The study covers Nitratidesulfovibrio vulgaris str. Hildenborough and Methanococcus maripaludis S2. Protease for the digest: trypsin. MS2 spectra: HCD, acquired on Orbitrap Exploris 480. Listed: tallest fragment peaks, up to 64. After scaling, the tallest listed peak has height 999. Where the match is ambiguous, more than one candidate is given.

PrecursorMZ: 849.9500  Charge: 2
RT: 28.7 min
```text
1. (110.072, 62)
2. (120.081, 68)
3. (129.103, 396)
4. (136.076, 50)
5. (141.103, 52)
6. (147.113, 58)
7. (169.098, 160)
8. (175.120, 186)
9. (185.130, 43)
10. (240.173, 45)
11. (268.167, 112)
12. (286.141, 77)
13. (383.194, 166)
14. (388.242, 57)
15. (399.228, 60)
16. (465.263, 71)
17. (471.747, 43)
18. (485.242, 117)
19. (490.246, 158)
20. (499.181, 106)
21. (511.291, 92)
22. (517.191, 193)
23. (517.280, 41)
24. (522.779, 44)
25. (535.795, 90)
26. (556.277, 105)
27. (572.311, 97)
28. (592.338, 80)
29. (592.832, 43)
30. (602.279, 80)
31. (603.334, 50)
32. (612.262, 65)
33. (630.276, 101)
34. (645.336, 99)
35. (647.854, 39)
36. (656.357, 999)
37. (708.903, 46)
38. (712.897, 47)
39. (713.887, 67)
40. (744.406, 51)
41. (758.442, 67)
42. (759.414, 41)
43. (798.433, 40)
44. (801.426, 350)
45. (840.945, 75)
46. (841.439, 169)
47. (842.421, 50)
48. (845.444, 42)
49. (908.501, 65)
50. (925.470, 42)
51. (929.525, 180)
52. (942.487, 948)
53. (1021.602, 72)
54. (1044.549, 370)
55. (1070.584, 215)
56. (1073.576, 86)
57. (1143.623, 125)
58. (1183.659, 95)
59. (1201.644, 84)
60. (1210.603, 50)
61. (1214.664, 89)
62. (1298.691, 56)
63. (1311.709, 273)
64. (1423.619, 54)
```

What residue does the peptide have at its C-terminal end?
The residue is arginine (R).

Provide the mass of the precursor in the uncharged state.
Subtract 1.00728 from the m/z and multiply the result by 2: 1697.885 Da.

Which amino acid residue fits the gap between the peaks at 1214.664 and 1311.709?
Observed 97.045, residue mass 97.053, matched to proline (P).

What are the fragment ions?
175.12 -> y1 +R, 517.28 -> y5, 645.34 -> y6 +Q, 744.41 -> y7 +V, 801.43 -> y8 +G, 929.53 -> y9 +K, 465.26 -> y9²⁺, 1044.55 -> y10 +D, 522.78 -> y10²⁺, 1143.62 -> y11 +V, 572.31 -> y11²⁺, 1214.66 -> y12 +A, 1311.71 -> y13 +P, 656.36 -> y13²⁺, 712.90 -> y14²⁺ +I, 485.24 -> b4, 556.28 -> b5 +A, 647.85 -> y13-NH3²⁺, 840.95 -> p-H2O²⁺, 841.44 -> p-NH3²⁺, 141.10 -> int PA-CO, 169.10 -> int PA, 268.17 -> int PAV, 286.14 -> int AVD, 383.19 -> int PAVD, 511.29 -> int PAVDK, 136.08 -> Imm-Y

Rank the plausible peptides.
[-17.0265]-QYIPAVDKGVQEAAAR
Conf.: 99%

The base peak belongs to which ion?
The m/z 656.357 peak is y13²⁺, meaning the last 13 residues (PAVDKGVQEAAAR), charge 2+.

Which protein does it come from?
Elongation factor G (DVU_0881, Q72DP8, Nitratidesulfovibrio vulgaris), residues 527 to 542.